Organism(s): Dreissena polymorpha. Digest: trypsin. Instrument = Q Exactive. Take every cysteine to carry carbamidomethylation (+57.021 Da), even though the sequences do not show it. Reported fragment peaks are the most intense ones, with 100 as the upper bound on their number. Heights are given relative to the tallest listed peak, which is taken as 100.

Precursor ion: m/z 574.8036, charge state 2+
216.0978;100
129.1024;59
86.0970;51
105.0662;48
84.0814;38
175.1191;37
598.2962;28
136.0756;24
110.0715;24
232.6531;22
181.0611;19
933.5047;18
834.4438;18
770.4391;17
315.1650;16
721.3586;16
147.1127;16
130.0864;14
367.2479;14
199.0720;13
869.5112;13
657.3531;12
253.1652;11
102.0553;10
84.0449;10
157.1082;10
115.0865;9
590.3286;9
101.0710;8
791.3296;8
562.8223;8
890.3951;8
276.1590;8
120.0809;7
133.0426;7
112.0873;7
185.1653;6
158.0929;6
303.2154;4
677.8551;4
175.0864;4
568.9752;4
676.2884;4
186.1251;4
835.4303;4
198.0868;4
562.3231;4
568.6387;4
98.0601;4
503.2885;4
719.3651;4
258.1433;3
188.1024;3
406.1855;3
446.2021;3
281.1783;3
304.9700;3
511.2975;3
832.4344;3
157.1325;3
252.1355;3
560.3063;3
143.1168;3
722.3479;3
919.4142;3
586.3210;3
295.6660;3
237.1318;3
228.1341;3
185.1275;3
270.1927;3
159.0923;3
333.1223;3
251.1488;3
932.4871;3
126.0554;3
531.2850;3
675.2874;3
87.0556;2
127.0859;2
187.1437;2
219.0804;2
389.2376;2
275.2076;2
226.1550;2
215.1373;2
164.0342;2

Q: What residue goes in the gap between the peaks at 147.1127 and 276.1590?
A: Measured gap 129.0463 versus residue mass 129.0426: a match to glutamate (E).

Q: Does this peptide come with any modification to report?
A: Yes. Modification(s): oxidation on M6.

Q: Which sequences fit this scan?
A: SQVLAM[Oxidation]NIEK
Assignment confidence: firm

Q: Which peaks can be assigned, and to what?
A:
* 216.0978 = b2
* 129.1024 = y1-18
* 86.0970 = imm. L/I
* 84.0814 = imm. K-17
* 933.5047 = y8
* 834.4438 = y7
* 770.4391 = y7-64
* 315.1650 = b3
* 721.3586 = y6
* 147.1127 = y1
* 130.0864 = y1-17
* 199.0720 = b2-17
* 869.5112 = y8-64
* 657.3531 = y6-64
* 102.0553 = imm. E
* 84.0449 = imm. E-18
* 101.0710 = imm. Q
* 276.1590 = y2
* 198.0868 = b2-18
* 503.2885 = y4
* 258.1433 = y2-18
* 188.1024 = a2
* 586.3210 = y5-64
* 333.1223 = internal-AM[Oxidation]N
* 531.2850 = y9^2
* 87.0556 = imm. N
* 389.2376 = y3

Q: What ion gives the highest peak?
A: What appears at m/z 216.0978 is b2, namely the first 2 residues (SQ), charge 1+.

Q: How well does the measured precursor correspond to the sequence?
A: The deviation from the calculated m/z of 574.8026 is +1.7 ppm.